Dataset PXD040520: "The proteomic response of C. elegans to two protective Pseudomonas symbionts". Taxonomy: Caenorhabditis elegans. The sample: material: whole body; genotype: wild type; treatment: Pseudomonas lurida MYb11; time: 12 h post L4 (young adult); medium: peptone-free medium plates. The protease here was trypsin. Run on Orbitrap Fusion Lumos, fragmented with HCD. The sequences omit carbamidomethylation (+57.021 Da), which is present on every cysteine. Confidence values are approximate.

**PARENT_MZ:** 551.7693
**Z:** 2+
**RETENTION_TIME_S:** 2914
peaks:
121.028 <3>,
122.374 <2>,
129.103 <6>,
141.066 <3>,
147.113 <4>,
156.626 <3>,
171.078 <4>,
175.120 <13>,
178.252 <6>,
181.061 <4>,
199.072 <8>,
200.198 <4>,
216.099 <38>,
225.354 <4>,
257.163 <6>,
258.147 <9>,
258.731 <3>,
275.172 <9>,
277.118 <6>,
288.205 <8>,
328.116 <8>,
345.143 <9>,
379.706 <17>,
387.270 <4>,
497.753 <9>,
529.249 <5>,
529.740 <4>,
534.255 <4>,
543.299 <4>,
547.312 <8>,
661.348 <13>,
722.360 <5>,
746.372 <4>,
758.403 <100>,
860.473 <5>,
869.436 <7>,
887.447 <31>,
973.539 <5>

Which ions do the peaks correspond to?
y1+ (175.120); y2+ (288.205); y3+ (387.270); y5+ (661.348); y6+ (758.403); y6++ (379.706); y7+ (887.447); b2+ (216.099); b3+ (345.143); y7-H2O+ (869.436); b2-NH3+ (199.072); b3-NH3+ (328.116)

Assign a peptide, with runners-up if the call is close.
TNEPNCVLR, very strong

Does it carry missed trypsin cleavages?
It has none.

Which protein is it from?
CUB-like domain-containing protein (C17H12.8, O45078), residues 288 to 296.